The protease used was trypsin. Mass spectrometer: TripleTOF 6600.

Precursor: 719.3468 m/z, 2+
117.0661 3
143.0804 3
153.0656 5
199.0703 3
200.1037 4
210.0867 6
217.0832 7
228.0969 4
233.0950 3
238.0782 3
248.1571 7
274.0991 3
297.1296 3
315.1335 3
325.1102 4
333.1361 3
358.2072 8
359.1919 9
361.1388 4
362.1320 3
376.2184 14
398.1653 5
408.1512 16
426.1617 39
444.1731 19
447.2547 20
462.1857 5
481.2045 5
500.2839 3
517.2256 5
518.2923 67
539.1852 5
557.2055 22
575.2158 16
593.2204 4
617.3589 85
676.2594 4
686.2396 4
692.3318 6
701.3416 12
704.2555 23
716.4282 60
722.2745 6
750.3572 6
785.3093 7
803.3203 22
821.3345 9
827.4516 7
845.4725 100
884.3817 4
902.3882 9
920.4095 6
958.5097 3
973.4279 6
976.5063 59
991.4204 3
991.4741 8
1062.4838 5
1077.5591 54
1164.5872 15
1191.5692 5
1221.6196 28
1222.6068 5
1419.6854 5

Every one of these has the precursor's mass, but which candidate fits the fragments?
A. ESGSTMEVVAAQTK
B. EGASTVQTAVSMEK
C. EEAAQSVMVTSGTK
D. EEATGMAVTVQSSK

A, peptide ESGSTMEVVAAQTK. The matched b and y ions number 21 for A, 0 for B, 1 for C and 0 for D.

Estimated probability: 0.99
Peak identities:
845.4725 → y8
617.3589 → y6
518.2923 → y5
716.4282 → y7
976.5063 → y9
1077.5591 → y10
1221.6196 → y12
704.2555 → b7-H2O
803.3203 → b8-H2O
447.2547 → y4
444.1731 → b5-H2O
575.2158 → b6-H2O
1164.5872 → y11
376.2184 → y3
359.1919 → y3-NH3
821.3345 → b8
902.3882 → b9-H2O
358.2072 → y3-H2O
827.4516 → y8-H2O
217.0832 → b2
248.1571 → y2
920.4095 → b9
973.4279 → b10-H2O
722.2745 → b7
462.1857 → b5
1062.4838 → b11
200.1037 → internal AQ
361.1388 → b4
593.2204 → b6
958.5097 → y9-H2O
991.4204 → b10
143.0804 → internal AA
199.0703 → b2-H2O
233.0950 → internal TM
274.0991 → b3
500.2839 → y5-H2O